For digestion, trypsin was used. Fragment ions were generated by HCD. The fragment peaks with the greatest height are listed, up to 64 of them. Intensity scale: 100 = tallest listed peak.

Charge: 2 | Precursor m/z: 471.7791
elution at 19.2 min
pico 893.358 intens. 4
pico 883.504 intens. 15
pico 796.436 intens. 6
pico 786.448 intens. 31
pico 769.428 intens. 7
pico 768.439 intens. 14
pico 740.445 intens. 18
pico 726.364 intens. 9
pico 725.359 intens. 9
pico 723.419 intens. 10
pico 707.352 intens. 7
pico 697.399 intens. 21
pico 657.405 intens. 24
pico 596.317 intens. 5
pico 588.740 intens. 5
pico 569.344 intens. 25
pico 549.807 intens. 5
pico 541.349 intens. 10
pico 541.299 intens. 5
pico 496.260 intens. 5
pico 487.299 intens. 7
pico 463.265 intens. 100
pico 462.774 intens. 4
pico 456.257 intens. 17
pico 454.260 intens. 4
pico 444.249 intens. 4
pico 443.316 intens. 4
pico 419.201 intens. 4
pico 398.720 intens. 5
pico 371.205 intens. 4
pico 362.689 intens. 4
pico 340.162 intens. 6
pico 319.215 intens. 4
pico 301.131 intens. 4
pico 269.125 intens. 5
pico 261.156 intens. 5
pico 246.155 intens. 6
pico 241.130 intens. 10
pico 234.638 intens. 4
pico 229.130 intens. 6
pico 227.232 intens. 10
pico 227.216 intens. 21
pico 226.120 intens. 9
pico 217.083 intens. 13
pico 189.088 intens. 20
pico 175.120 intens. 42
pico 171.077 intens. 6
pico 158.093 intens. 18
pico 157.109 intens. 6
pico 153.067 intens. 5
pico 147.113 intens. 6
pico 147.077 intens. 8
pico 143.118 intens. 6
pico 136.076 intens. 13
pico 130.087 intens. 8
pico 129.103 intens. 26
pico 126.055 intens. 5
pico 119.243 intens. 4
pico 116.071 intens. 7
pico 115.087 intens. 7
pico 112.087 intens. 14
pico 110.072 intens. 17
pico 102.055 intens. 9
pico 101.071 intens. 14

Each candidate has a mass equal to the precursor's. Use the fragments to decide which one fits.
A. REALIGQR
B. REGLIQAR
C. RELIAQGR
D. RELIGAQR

Answer: B

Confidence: confident, 99%
Marked peaks:
mz,ion
175.120,y1
246.155,y2
487.299,y4
657.405,y6
786.448,y7
456.257,b4
569.344,b5
697.399,b6
768.439,b7
157.109,y1-H2O
158.093,y1-NH3
229.130,y2-NH3
769.428,y7-NH3
269.125,b2-NH3
541.349,a5
740.445,a7
462.774,prec-H2O++
463.265,prec-NH3++
101.071,immonium Q
102.055,immonium E
112.087,immonium R-NH3